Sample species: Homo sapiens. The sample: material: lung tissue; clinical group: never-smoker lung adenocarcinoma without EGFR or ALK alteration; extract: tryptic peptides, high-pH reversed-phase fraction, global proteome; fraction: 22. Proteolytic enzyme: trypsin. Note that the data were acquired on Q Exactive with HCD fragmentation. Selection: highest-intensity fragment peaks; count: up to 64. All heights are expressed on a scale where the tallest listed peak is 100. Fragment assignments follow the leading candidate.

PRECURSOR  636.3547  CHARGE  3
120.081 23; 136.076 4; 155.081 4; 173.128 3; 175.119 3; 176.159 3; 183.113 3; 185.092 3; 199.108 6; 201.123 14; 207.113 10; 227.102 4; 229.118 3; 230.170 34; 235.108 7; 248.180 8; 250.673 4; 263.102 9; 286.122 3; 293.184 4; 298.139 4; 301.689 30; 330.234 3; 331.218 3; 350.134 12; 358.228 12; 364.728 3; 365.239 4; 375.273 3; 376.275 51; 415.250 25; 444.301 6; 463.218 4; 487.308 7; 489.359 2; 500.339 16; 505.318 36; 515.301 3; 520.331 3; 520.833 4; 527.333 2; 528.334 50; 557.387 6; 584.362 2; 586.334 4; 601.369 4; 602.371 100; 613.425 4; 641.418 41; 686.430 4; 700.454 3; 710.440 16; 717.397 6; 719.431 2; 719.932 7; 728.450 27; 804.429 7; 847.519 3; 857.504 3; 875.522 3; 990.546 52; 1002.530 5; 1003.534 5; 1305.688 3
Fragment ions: y1 +K(+229.16) (376.275), y2 +E (505.318), y3 +P (602.371), y3++ (301.689), y4 +D (717.397), y5 +S (804.429), b1 +(+229.16)-Q (358.228), b2 +G (415.250), b3 +I (528.334), b4 +L (641.418), b5 +S (728.450), b6 +F (875.522), b7 +D (990.546), b10 +LSD (1305.688), y2-H2O (487.308), y3-H2O (584.362), b5-H2O (710.440), b6-H2O (857.504), a1 (330.234), a3 (500.339), a4 (613.425), a5 (700.454), a6 (847.519), internal LS-CO (173.128), internal LS-H2O (183.113), internal PE-CO (199.108), internal LS (201.123), internal SF-CO (207.113), internal PE (227.102), internal DL (229.118), internal SF (235.108), internal FD (263.102), internal SFD (350.134), internal LSFD (463.218), imm F (120.081), cleaved tag (230.170)
ID: (+229.16)-QGILSFDLSDPEK(+229.16)
Match confidence: 99%
Next best: -
PTMs: a TMT 6/10/11-plex tag on the N-terminus and a TMT 6/10/11-plex tag on K13 | Molecular formula: C80[13C]8H141N17[15N]2O27 | Theoretical neutral mass: 1906.0453 Da | Error: -1.6 ppm | Matched intensity: 85% | Cleavages seen: 12 of 12 | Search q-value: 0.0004 | Source protein: Trafficking protein particle complex subunit 11 (TRAPPC11, Q7Z392) | Species: Homo sapiens | Neutral mass: 1906.042 Da | Residues the ladder does not order: none